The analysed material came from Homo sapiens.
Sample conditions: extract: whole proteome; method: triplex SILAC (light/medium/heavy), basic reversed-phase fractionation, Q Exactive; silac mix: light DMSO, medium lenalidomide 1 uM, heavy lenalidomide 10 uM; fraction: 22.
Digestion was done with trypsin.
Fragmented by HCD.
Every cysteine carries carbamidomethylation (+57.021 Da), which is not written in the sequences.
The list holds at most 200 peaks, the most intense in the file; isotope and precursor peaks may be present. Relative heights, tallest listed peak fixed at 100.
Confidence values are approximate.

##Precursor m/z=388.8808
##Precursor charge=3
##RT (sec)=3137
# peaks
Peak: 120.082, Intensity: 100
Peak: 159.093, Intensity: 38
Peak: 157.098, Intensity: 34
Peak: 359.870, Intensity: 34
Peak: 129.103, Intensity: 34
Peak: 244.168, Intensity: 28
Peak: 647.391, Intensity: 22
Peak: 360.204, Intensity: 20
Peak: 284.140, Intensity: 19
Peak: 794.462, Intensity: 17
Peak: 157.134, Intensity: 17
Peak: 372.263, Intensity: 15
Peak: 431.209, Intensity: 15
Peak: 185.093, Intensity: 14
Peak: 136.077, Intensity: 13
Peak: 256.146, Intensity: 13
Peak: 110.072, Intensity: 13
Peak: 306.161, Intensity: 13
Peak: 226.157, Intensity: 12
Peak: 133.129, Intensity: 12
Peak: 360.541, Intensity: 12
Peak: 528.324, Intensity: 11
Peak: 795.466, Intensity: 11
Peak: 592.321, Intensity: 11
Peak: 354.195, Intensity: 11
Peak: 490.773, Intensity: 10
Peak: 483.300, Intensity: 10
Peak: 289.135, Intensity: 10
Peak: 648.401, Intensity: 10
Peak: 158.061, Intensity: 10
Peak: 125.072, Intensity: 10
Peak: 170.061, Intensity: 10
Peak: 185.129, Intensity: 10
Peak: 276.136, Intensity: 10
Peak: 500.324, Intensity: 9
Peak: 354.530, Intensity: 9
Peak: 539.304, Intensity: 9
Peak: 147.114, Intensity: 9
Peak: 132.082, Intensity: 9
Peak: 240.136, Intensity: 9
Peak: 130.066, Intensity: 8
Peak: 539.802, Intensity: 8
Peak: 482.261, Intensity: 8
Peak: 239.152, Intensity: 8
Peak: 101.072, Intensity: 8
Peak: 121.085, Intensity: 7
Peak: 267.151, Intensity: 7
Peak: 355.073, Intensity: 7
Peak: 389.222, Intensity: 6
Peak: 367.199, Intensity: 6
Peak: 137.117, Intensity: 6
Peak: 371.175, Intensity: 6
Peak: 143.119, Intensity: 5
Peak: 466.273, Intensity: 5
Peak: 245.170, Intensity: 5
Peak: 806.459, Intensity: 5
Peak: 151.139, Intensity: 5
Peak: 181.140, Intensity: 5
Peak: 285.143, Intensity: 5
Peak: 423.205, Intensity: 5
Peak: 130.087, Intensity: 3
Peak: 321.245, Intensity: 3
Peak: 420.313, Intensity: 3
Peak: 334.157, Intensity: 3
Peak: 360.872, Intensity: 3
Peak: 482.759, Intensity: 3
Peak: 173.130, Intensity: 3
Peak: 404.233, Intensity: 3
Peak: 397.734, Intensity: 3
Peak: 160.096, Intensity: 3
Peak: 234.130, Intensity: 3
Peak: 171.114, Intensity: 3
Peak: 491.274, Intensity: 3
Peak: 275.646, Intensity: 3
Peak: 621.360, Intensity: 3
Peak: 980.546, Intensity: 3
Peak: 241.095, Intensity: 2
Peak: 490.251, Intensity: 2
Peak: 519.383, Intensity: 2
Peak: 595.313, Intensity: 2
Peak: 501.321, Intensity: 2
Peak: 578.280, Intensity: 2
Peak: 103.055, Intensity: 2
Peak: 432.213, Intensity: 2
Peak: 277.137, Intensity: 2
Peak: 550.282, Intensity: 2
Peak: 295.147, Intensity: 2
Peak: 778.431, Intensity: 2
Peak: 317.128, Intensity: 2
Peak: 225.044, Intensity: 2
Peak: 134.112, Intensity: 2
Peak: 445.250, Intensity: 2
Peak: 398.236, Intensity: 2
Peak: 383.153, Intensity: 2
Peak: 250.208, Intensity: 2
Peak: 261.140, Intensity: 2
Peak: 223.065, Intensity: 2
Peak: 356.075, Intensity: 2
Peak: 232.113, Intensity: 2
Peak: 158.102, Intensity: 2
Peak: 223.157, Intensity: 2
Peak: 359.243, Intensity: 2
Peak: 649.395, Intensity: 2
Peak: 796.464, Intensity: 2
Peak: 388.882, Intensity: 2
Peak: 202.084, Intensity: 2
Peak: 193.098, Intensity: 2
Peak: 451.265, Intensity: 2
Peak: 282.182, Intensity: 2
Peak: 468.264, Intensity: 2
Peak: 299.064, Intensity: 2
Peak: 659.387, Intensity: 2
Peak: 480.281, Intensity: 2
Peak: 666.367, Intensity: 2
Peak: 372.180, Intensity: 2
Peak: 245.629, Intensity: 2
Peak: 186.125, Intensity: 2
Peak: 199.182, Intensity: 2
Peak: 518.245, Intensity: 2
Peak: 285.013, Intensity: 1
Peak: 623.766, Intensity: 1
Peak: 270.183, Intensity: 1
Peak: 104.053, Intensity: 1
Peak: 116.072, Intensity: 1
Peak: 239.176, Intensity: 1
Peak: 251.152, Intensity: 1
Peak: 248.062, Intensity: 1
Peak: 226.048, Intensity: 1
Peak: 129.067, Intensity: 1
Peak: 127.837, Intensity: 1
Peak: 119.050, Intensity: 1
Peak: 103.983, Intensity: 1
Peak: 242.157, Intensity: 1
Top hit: SPWFFQKPK
ID confidence: 99%
Modifications: none
Elemental formula: C59H81N13O12
Explained intensity: 65%
Bond coverage: 8 of 8
Explained peaks:
- Q immonium, 101.072
- F immonium, 120.082
- F immonium+i, 121.085
- y1-H2O, 129.103
- y1-NH3, 130.087
- y1, 147.114
- a2, 157.098
- a2+i, 158.102
- W immonium, 159.093
- W immonium+i, 160.096
- b2, 185.093
- y2-H2O, 226.157
- y2, 244.168
- y2+i, 245.170
- int(PW-CO), 256.146
- int(FF-CO), 267.151
- int(FQ), 276.136
- int(FQ)+i, 277.137
- int(PW), 284.140
- int(PW)+i, 285.143
- int(FF), 295.147
- int(WF-CO), 306.161
- int(WF), 334.157
- y8(3+), 359.870
- y8(3+)+i, 360.204
- y8(3+)+2i, 360.541
- y8(3+)+3i, 360.872
- b3, 371.175
- b3+i, 372.180
- y3, 372.263
- prec(3+), 388.882
- y6(2+), 397.734
- y6(2+)+i, 398.236
- int(FQK), 404.233
- int(FFQ), 423.205
- int(PWF), 431.209
- int(PWF)+i, 432.213
- y7-NH3(2+), 482.261
- y7-NH3(2+)+i, 482.759
- y4-NH3, 483.300
- a4, 490.251
- y7(2+), 490.773
- y7(2+)+i, 491.274
- y4, 500.324
- b4, 518.245
- y8(2+), 539.304
- y8(2+)+i, 539.802
- int(PWFF), 578.280
- y5, 647.391
- y5+i, 648.401
- y6, 794.462
- y6+i, 795.466
- y6+2i, 796.464
- y7, 980.546